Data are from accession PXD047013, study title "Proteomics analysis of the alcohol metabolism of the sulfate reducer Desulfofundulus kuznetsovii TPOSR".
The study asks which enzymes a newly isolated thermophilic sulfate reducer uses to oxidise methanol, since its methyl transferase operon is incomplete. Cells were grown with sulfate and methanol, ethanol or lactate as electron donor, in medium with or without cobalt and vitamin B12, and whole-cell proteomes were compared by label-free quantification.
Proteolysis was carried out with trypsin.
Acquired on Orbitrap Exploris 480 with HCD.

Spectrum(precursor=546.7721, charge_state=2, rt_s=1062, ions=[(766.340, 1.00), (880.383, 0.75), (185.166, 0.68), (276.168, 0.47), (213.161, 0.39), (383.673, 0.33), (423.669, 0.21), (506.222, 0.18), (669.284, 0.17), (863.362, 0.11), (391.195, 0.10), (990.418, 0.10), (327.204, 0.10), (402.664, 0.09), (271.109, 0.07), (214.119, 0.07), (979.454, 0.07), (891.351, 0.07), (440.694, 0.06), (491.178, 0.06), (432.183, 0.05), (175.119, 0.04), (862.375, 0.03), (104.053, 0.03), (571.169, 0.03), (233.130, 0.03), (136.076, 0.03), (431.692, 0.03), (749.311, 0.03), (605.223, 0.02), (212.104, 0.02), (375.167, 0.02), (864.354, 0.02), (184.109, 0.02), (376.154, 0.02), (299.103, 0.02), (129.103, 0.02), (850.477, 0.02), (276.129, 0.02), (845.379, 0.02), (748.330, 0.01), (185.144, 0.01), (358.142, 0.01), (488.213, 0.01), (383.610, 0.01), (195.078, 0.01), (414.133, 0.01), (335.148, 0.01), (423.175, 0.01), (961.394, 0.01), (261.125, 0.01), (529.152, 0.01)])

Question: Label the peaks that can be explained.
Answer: 136.076 -> immonium Y, 175.119 -> y1, 184.109 -> internal NP-CO, 185.166 -> a2, 212.104 -> internal NP, 213.161 -> b2, 214.119 -> internal VN, 233.130 -> internal PY-CO, 261.125 -> internal PY, 276.168 -> y2, 327.204 -> b3, 335.148 -> y5^2, 375.167 -> internal NPY, 376.154 -> internal PYD, 383.673 -> y6^2, 391.195 -> y3, 431.692 -> y7-H2O^2, 432.183 -> y7-NH3^2, 440.694 -> y7^2, 488.213 -> y4-H2O, 491.178 -> internal PYDD, 506.222 -> y4, 669.284 -> y5, 748.330 -> y6-H2O, 749.311 -> y6-NH3, 766.340 -> y6, 862.375 -> y7-H2O, 863.362 -> y7-NH3, 880.383 -> y7, 979.454 -> y8

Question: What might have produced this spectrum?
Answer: LVNPYDDTR
Confidence in the match: 99%

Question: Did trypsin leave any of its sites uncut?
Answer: No site was missed.